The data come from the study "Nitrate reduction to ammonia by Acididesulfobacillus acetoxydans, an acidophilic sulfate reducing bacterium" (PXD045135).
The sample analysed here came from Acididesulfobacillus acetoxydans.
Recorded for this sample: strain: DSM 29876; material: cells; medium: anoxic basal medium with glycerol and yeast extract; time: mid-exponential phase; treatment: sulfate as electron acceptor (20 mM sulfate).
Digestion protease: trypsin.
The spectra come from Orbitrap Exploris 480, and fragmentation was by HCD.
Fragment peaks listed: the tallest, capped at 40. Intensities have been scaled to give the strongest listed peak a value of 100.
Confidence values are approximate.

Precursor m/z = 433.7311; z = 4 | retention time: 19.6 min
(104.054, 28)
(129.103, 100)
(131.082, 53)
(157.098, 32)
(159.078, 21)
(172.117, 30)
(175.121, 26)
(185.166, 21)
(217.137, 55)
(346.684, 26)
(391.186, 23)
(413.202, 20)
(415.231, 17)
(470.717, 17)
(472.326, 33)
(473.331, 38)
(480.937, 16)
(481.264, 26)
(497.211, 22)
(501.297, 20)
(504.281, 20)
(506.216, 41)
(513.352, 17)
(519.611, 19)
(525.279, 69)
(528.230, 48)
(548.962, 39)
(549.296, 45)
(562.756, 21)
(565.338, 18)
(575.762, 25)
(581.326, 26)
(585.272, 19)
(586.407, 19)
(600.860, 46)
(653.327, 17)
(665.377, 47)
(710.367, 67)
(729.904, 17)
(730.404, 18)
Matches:
1) SADEEAKRLEVEVTR (prob. 99%)
PTMs: none | Chemical formula: C71H122N22O28 | Theoretical neutral mass: 1730.8799 Da | Explained intensity: 35% | Organism: Acididesulfobacillus acetoxydans | Observed mass: 1730.895 Da | Order taken from the database: R8-V11, E12-T14
Peak annotations: y1 (175.121); y4 (504.281); y8++ (501.297); y9++ (565.338); y10++ (600.860); y11++ (665.377); y12++ (729.904); y13+++ (525.279); y14+++ (548.962); b2 (159.078); a2 (131.082); y14+++ iso1 (549.296); y12++ iso1 (730.404)